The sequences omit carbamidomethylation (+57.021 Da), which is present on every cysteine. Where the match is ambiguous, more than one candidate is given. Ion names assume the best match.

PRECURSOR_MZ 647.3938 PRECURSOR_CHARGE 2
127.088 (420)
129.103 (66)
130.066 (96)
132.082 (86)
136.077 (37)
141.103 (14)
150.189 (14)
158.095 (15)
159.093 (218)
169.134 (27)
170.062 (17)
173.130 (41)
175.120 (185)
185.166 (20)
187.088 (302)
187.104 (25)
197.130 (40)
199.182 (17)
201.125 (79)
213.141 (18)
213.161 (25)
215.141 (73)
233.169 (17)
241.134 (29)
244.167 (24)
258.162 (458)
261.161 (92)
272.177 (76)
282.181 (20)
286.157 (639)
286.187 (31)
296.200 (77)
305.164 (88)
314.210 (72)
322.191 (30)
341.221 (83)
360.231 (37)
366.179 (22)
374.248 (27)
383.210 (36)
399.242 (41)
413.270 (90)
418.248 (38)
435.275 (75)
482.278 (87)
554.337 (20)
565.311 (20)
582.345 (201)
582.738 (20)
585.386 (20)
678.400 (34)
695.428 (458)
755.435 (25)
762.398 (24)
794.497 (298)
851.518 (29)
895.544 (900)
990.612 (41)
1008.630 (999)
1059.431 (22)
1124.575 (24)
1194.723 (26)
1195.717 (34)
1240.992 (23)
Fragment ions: 175.12: y1 +R, 322.19: y2 +F, 435.28: y3 +I, 582.35: y4 +F, 695.43: y5 +L, 794.50: y6 +V, 895.54: y7 +T, 1008.63: y8 +L, 1194.72: y9 +W, 286.16: b2 +VW, 399.24: b3 +L, 158.10: y1-NH3, 305.16: y2-NH3, 418.25: y3-NH3, 565.31: y4-NH3, 678.40: y5-NH3, 990.61: y8-H2O, 482.28: b4-H2O, 258.16: a2, 173.13: int(TV-CO), 185.17: int(VL-CO), 197.13: int(LT-H2O), 201.13: int(TV), 213.16: int(VL), 215.14: int(LT), 233.17: int(LF-CO), 261.16: int(LF), 296.20: int(LTV-H2O), 314.21: int(LTV), 360.23: int(VLF), 374.25: int(LFI), 159.09: imm W, 1195.72: y9 iso1
Plausible peptides:
1. VWLTVLFIFR, probability 99%
Chemical formula: C67H100N14O12
Theoretical neutral mass: 1292.7645 Da
Explained intensity: 76%
Bond coverage: 9 of 9
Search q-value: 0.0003
Order not fixed by the main ion series: none

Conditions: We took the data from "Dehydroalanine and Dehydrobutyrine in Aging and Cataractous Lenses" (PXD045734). The sample derives from Homo sapiens. The sample: material: lens fiber cells; extract: urea-insoluble fraction. Enzyme used for proteolysis: trypsin. Instrument: Q Exactive (fragmentation by HCD).